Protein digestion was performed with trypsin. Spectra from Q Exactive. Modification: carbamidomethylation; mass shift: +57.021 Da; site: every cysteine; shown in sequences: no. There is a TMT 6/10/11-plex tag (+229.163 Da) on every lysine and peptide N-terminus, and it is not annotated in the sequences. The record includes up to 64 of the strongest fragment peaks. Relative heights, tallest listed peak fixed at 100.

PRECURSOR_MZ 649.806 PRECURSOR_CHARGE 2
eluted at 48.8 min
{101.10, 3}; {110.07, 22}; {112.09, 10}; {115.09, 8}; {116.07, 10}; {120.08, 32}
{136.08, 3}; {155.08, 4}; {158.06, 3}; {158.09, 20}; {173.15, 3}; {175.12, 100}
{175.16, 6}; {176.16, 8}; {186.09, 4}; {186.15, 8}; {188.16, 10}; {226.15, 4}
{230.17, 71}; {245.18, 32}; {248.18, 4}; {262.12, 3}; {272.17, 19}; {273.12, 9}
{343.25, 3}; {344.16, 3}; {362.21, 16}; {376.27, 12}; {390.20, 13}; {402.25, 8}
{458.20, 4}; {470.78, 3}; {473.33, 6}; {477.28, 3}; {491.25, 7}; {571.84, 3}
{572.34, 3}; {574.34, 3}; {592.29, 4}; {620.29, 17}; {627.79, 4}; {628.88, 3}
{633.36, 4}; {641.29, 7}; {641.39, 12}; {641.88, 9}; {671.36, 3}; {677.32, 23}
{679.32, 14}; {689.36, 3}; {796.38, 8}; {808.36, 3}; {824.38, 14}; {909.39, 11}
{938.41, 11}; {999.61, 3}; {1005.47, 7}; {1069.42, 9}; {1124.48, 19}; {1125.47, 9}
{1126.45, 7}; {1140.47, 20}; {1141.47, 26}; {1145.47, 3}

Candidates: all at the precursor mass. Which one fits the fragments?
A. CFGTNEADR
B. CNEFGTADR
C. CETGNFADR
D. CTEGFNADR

CTEGFNADR, candidate D. Matched ions (b and y): 5 for A, 5 for B, 8 for C and 11 for D.

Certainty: 99%
Peaks accounted for: {"imm R-NH3": 112.09, "imm F": 120.08, "y1-NH3": 158.09, "y1": 175.12, "int(NA)": 186.09, "cleaved tag": 230.17, "int(FN)": 262.12, "y2-NH3": 273.12, "y3-NH3": 344.16, "a1": 362.21, "b1": 390.20, "y4-NH3": 458.20, "b2": 491.25, "a3": 592.29, "b3": 620.29, "precursor-NH3++": 641.29, "b4": 677.32, "y6": 679.32, "y7": 808.36, "b5": 824.38, "y8": 909.39, "b6": 938.41, "b8": 1124.48}